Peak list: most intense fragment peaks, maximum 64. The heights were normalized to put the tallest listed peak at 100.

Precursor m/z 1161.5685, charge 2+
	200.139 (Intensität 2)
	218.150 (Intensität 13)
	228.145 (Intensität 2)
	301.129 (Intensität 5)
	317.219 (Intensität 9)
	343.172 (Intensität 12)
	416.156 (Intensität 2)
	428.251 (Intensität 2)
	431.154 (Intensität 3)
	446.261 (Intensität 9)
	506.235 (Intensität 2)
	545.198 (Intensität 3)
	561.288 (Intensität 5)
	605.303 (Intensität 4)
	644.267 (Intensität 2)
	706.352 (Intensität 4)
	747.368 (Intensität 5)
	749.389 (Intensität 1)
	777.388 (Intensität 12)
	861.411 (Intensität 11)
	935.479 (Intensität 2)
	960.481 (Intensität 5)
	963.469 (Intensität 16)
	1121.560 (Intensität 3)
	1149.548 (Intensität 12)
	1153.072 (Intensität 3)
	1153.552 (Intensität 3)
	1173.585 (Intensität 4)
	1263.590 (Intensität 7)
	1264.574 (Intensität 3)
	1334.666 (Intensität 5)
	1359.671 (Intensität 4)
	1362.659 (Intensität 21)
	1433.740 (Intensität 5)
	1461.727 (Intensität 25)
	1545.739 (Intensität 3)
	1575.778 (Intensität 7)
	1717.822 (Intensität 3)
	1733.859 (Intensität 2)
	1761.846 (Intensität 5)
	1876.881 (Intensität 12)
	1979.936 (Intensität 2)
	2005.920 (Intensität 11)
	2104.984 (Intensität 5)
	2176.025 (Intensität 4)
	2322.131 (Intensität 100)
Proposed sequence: RADYVTAWWNVVNWDEVAK, secure, 99%
Modified residues: none
Theoretical neutral mass: 2321.1229 Da
Error: -0.2 ppm
Share of listed intensity explained: 95%
Bond coverage: 17 of 18
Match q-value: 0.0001
Protein's organism: Nitrososphaera viennensis
Fragment matches:
mz,ion
200.139,y2-H2O
218.150,y2
228.145,b2
301.129,int WN
317.219,y3
343.172,b3
416.156,int NWD
428.251,y4-H2O
431.154,int WDE
446.261,y4
506.235,b4
545.198,int NWDE
561.288,y5
605.303,b5
706.352,b6
747.368,y6
749.389,a7
777.388,b7
861.411,y7
935.479,a8
960.481,y8
963.469,b8
1149.548,b9
1173.585,y10
1263.590,b10
1334.666,a11
1359.671,y11
1362.659,b11
1433.740,a12
1461.727,b12
1545.739,y12
1575.778,b13
1717.822,y14
1733.859,a14
1761.846,b14
1876.881,b15
2005.920,b16
2104.984,b17
2176.025,b18
2322.131,prec

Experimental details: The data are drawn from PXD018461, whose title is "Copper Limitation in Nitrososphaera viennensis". Species: Nitrososphaera viennensis EN76. Sample conditions: strain: EN76; material: cells; treatment: copper limitation (TETA chelator); time: 13 days; extract: TRIzol protein extract. Digestion of the proteins employed trypsin. Note that the instrument was Q Exactive Plus. The peak lists were processed by MaxQuant, which moves fragments of known charge to their 1+ m/z.